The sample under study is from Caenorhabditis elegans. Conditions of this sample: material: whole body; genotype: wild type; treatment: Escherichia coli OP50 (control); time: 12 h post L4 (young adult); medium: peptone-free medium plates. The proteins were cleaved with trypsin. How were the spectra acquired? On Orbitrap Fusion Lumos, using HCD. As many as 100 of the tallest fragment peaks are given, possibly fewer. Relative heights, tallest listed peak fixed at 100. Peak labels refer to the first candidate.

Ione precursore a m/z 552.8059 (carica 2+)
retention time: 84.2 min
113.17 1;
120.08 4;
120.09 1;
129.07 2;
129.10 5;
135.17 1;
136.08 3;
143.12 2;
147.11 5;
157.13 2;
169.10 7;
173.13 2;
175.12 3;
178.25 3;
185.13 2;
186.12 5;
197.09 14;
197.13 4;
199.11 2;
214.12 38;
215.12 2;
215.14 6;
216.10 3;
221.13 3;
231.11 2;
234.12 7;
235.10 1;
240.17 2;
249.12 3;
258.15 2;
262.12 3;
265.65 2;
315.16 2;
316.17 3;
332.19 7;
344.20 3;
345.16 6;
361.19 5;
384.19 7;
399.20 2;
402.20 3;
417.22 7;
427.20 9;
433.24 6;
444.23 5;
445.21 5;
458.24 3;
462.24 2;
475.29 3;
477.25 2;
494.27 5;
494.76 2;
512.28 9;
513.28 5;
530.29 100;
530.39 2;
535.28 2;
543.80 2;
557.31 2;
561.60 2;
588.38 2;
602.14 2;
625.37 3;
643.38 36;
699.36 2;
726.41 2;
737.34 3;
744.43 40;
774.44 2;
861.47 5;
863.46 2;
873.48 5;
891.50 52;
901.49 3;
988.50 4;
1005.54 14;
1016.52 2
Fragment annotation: F immonium = 120.08 | y1-H2O = 129.10 | y1 = 147.11 | a2 = 186.12 | b2-NH3 = 197.09 | int(TL-H2O) = 197.13 | int(PT) = 199.11 | b2 = 214.12 | int(TL) = 215.14 | int(FT-CO) = 221.13 | int(FT-H2O) = 231.11 | int(NF-CO) = 234.12 | int(FT) = 249.12 | y2-NH3 = 258.15 | int(NF) = 262.12 | y5++ = 265.65 | y3-NH3 = 315.16 | y3 = 332.19 | b3 = 361.19 | int(PTGQ) = 384.19 | y4 = 433.24 | b4-H2O = 444.23 | b4-NH3 = 445.21 | b4 = 462.24 | y9-H2O++ = 494.27 | y9-NH3++ = 494.76 | y5-H2O = 512.28 | y5 = 530.29 | precursor-H2O++ = 543.80 | b5-H2O = 557.31 | y6-H2O = 625.37 | y6 = 643.38 | y7-H2O = 726.41 | y7 = 744.43 | y8-H2O = 873.48 | y8 = 891.50 | y9 = 1005.54
Peptide call: VNFTLPTGQK
Confidence: 0.99
Modified residues: none; Chemical formula: C50H81N13O15; Precursor mass error: -0.2 ppm; Share of listed intensity explained: 78%; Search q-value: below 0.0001; Organism: Caenorhabditis elegans; Observed mass: 1103.597 Da; Residues the ladder does not order: G8-Q9